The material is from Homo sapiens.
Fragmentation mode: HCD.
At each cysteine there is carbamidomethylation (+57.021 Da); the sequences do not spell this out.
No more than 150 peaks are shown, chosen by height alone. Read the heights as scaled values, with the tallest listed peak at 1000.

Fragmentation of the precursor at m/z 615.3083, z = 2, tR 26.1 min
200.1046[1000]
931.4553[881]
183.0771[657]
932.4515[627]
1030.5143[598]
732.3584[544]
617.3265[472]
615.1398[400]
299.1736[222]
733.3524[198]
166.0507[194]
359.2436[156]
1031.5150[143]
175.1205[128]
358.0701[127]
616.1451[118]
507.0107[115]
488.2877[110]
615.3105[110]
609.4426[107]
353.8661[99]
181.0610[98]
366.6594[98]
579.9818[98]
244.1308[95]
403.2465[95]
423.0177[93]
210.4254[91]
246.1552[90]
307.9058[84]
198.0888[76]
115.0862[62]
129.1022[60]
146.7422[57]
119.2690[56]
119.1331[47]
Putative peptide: AQVAQDEEIAR
Confidence in the match: 90%
Close rivals: none
Molecular formula: C50H84N16O20 | Calculated monoisotopic mass: 1228.6048 Da | Intensity explained: 61% | Source protein: Coiled-coil domain-containing protein 50 (CCDC50, Q8IVM0) | Position in protein: 197-207
Interpreted peaks:
m/z 175.1205: y1
m/z 183.0771: b2-17
m/z 200.1046: b2
m/z 246.1552: y2
m/z 299.1736: b3
m/z 359.2436: y3
m/z 488.2877: y4
m/z 615.3105: precursor^2
m/z 617.3265: y5
m/z 732.3584: y6
m/z 931.4553: y8
m/z 932.4515: y8 iso1